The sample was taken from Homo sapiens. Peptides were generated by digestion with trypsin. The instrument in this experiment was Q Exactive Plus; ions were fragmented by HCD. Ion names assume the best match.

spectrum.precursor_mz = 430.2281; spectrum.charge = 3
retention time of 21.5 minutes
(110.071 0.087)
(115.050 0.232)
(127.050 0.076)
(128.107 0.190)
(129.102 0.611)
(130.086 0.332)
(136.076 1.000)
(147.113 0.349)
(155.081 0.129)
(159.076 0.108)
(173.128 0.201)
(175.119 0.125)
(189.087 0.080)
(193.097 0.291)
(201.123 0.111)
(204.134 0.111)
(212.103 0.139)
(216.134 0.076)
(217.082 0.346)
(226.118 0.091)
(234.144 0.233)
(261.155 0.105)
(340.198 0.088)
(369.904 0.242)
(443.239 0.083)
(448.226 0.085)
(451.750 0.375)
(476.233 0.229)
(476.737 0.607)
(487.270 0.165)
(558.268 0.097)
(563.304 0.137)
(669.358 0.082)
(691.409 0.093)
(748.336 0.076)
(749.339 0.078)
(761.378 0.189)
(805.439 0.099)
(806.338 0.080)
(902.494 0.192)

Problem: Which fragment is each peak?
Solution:
129.10  y1-H2O
130.09  y1-NH3
147.11  y1
173.13  a2
201.12  b2
216.13  y2-H2O
234.14  y2
340.20  int(PNK)
443.24  y8-NH3^2
451.75  y8^2
487.27  y9^2
563.30  y5
669.36  int(PNKSEI)
805.44  y7
902.49  y8

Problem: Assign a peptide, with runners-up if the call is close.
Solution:
  VTDAPNKSEISK - almost certain

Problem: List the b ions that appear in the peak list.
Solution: b2.

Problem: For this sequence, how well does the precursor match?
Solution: The calculated m/z is 430.2296, so the error is -3.5 ppm.

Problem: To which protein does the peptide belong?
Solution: C-Jun-amino-terminal kinase-interacting protein 4 (SPAG9, O60271), residues 304 to 315.